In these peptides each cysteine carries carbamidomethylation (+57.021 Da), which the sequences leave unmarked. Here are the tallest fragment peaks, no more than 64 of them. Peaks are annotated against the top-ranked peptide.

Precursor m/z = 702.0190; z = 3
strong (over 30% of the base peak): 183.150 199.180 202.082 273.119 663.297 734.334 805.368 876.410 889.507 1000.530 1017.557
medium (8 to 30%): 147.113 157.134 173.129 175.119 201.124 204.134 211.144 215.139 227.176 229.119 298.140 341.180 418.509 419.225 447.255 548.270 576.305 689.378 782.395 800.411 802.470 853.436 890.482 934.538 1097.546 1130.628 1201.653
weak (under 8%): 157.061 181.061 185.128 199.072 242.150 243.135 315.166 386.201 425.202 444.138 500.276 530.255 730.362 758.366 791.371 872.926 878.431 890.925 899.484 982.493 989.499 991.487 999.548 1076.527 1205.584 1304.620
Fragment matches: 147.11 y1; 199.18 a2; 204.13 y2; 227.18 b2; 315.17 y3-NH3; 419.23 y4; 500.28 b5; 530.26 y5-H2O; 548.27 y5; 663.30 y6; 734.33 y7; 782.40 b8-H2O; 800.41 b8; 805.37 y8; 872.93 y18-H2O²⁺; 876.41 y9; 899.48 b9; 989.50 y10; 1076.53 y11; 1097.55 b11-H2O; 1205.58 y12; 1304.62 y13
Proposed sequence: ILDSANSVVESLAAADESQGK [0.99]
PTMs: none; Molecular formula: C87H146N24O36; Mass error: +1.0 ppm; Backbone bonds with an ion: 14 of 20; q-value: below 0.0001; Source protein: Laminin subunit beta-1 (LanB1, P11046); Location: 1590-1610; Protein's organism: Drosophila melanogaster; Precursor neutral mass: 2103.035 Da; Order not fixed by the main ion series: D3-A5, N6-V8, S18-Q19
Probably mixed in: SNAIQSLLENSVK/2 at m/z 701.88, with 202.08 b2; 273.12 b3; 447.26 y4; 802.47 y7; 1017.56 y9

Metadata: organism=Drosophila melanogaster. Conditions of this sample: material: flight muscle. Digestion was done with trypsin. Measured on Q Exactive HF (HCD).